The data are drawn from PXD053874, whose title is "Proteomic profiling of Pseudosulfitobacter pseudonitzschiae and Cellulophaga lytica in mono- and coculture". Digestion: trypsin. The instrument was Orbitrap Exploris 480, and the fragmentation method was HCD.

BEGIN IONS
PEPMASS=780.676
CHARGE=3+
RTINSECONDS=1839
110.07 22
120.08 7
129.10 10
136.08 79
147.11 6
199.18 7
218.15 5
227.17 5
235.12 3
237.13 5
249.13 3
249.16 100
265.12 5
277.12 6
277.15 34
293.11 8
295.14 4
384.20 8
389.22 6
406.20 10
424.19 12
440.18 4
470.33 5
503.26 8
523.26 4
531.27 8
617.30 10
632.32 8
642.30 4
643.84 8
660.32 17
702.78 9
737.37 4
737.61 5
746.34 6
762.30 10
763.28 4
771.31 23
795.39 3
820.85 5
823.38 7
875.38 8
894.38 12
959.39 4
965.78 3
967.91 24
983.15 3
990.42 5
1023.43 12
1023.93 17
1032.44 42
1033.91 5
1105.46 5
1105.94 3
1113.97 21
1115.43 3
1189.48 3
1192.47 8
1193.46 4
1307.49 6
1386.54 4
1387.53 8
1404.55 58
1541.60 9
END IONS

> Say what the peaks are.
110.07 (imm. H), 120.08 (imm. F), 129.10 (y(1)-H2O), 136.08 (imm. Y), 147.11 (y(1)), 218.15 (y(2)), 235.12 (internal HP), 237.13 (internal VH), 249.16 (a(2)), 265.12 (internal YE-CO), 277.12 (internal EF), 277.15 (b(2)), 293.11 (internal YE), 295.14 (internal FF), 384.20 (internal FVH), 389.22 (y(4)), 406.20 (b(3)), 424.19 (internal EFF), 440.18 (internal YEF), 503.26 (y(5)), 523.26 (internal EFFV), 531.27 (internal FFVH), 617.30 (y(6)), 702.78 (y(13)++), 746.34 (y(7)), 762.30 (y(14)-H2O++), 771.31 (y(14)++), 820.85 (y(15)++), 875.38 (y(8)), 894.38 (y(16)++), 959.39 (y(17)-NH3++), 967.91 (y(17)++), 990.42 (y(9)), 1023.43 (y(18)-H2O++), 1023.93 (y(18)-NH3++), 1032.44 (y(18)++), 1105.46 (y(10)), 1113.97 (y(19)++), 1192.47 (y(11)), 1307.49 (y(12)), 1386.54 (y(13)-H2O), 1387.53 (y(13)-NH3), 1404.55 (y(13)), 1541.60 (y(14))

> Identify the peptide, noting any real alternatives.
LYEFFVHPDSDDEENNGNAK
Match probability: 0.99

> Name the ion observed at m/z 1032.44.
m/z 1032.44 is due to y(18)++, that is, the last 18 residues (EFFVHPDSDDEENNGNAK), charge 2+.

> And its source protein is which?
DUF1800 domain-containing protein (Celly_1735, F0RBD7, Cellulophaga lytica), residues 268 to 287.

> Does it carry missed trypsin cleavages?
No site was missed.